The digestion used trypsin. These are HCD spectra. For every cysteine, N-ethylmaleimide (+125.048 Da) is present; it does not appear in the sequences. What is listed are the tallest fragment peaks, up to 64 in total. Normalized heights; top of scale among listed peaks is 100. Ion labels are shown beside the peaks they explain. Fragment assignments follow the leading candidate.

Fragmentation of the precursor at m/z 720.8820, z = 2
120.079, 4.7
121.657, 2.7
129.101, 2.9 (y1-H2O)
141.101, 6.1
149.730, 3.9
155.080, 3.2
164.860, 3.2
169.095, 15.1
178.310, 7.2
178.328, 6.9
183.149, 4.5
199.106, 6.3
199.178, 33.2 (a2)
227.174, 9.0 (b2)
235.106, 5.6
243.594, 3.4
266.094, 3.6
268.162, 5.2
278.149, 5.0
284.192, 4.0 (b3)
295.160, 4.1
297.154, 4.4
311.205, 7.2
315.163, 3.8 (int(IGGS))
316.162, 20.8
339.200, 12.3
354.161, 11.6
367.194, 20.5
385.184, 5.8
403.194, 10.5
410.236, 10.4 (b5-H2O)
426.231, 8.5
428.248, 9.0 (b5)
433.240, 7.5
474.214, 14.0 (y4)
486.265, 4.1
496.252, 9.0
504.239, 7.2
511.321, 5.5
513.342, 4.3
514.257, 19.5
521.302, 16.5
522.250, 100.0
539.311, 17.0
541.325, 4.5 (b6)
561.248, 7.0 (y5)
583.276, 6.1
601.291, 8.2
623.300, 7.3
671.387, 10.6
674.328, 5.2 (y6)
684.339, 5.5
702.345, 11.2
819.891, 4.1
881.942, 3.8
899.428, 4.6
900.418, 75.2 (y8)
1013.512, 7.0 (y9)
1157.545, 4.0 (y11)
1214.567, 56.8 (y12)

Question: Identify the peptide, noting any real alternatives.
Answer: {"LIGGSIPELSPDDK": 0.99}

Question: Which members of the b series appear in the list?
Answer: b2, b3, b5 and b6.

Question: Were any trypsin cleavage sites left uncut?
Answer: It has none.

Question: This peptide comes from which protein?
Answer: RHTO0S05e03664g1_1 (RHTO0S_05e03664g, A0A061AYK1, Rhodotorula toruloides), residues 133 to 146 (shared; other genes: 2).

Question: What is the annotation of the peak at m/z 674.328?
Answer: m/z 674.328 is due to y6, that is, the last 6 residues (LSPDDK), charge 1+.